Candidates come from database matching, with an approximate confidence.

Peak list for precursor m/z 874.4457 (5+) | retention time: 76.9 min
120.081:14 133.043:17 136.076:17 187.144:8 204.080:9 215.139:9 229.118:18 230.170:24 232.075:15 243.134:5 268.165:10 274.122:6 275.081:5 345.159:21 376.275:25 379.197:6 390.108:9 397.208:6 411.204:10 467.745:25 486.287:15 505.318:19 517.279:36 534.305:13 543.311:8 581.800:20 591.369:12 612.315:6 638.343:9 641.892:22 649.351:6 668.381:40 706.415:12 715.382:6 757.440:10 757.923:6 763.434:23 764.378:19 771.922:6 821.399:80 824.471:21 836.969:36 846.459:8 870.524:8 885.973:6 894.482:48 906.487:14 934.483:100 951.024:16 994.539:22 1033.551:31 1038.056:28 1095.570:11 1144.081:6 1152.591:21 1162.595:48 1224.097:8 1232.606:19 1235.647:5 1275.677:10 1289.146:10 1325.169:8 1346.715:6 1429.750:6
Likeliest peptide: (+229.16)-AGQYDGLVELATIC(+57.02)ALC(+57.02)NDSSLDFNETK(+229.16)GVYEK(+229.16) (almost certain, 99%)
PTMs: a TMT 6/10/11-plex tag on the N-terminus, carbamidomethylation on C14, carbamidomethylation on C17, a TMT 6/10/11-plex tag on K28 and a TMT 6/10/11-plex tag on K33 | Elemental formula: C182[13C]12H306N43[15N]3O63S2 | Intensity explained: 81% | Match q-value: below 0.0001 | Protein match: Sarcoplasmic/endoplasmic reticulum calcium ATPase 1 (Atp2a1, Q8R429) | Protein positions: 404-436 | Protein's organism: Mus musculus | Precursor neutral mass: 4367.192 Da | Residues the ladder does not order: A1-Q3, T12-A15, G29-V30
Ions assigned:
934.483,b7
821.399,b6
894.482,y11++
1162.595,b9
668.381,y3
836.969,y10++
1033.551,b8
1038.056,y14++
376.275,y1
230.170,whole tag
763.434,y9++
641.892,y7++
994.539,y13++
1152.591,y16++
345.159,int IC(+57.02)A
824.471,y5
1232.606,y17++
505.318,y2
764.378,b5
229.118,int VE
133.043,Imm-C(cam)
136.076,Imm-Y
951.024,y12++
232.075,int C(+57.02)A
486.287,b3
120.081,Imm-F
906.487,a7
591.369,y6++
706.415,y8++
1095.570,y15++
1289.146,y18++
1275.677,b10
215.139,int TI
390.108,int C(+57.02)ND
204.080,int C(+57.02)A-CO
1224.097,y17-NH3++
187.144,int TI-CO
885.973,y11-NH3++
1346.715,b11
649.351,b4
1144.081,y16-NH3++
274.122,int IC(+57.02)
1429.750,b12-H2O
243.134,int EL
275.081,int C(+57.02)N

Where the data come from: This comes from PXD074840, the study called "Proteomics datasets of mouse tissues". Origin (species): Mus musculus. Experimental condition: strain: C57BL/6N; sex: male and female mixed in TMT set. The digest was prepared with trypsin. Instrument = Orbitrap Exploris 240; fragmentation = HCD.